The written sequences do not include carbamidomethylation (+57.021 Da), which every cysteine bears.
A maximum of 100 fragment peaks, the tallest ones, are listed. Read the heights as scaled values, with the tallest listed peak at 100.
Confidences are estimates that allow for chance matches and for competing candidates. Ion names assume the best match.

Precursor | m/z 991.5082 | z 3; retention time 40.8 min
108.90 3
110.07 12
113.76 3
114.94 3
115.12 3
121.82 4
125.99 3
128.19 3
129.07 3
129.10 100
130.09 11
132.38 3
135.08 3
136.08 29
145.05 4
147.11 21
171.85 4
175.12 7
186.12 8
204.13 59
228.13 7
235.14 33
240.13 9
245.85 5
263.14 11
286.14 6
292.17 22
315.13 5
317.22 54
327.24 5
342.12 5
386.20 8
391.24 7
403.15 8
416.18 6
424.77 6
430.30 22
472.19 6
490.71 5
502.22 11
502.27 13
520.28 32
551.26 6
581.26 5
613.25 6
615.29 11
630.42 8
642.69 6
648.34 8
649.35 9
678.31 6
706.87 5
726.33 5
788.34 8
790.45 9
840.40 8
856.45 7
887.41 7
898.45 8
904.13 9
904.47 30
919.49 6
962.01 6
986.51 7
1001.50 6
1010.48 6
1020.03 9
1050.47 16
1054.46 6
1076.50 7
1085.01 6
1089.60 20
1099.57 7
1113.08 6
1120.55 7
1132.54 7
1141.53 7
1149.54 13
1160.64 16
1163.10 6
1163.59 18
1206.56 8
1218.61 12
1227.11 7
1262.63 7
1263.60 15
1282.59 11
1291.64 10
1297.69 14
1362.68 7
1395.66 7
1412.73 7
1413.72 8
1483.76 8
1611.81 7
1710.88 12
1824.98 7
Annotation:
imm H	110.07
internal-AG	129.07
y(1)-H2O	129.10
y(1)-NH3	130.09
imm Y	136.08
y(1)	147.11
y(2)-H2O	186.12
y(2)	204.13
internal-VQ	228.13
a(2)	235.14
b(2)	263.14
internal-YK	292.17
internal-QAD	315.13
y(3)	317.22
internal-KEQ	386.20
b(3)	391.24
internal-TGED	403.15
internal-EQTG	416.18
y(4)	430.30
b(4)-H2O	502.27
b(4)	520.28
y(6)	630.42
b(5)	648.34
y(12)^2+	649.35
y(13)^2+	706.87
y(7)	790.45
y(25)^3+	904.13
y(25)^3+ iso1	904.47
y(8)	919.49
y(18)^2+	962.01
b(9)	1050.47
y(10)	1089.60
b(10)-NH3	1132.54
b(10)	1149.54
y(11)	1160.64
y(22)^2+	1163.10
b(22)-H2O^2+	1206.56
y(23)-NH3^2+	1218.61
y(23)^2+	1227.11
b(11)	1262.63
b(23)-NH3^2+	1263.60
y(24)^2+	1291.64
y(12)	1297.69
y(13)	1412.73
b(26)^2+	1413.72
y(14)	1483.76
y(15)	1611.81
y(16)	1710.88
Best match: VYKEQTGEDVIVQADHAGLECSIILGK (prob. 99%)
PTMs: only the fixed ones | Formula: C129H210N34O44S | Matched intensity: 71% | Cleavages seen: 20 of 26 | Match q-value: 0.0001 | Measured neutral mass: 2971.503 Da | Residues whose order the peaks leave open: V1-Y2, T6-D9, G18-L19, S22-I23

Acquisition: The sample originates from Prevotella intermedia ATCC 25611 = DSM 20706. Sample conditions: strain: ATCC 25611. enzyme=trypsin. The experiment used Orbitrap Fusion Lumos as its mass spectrometer.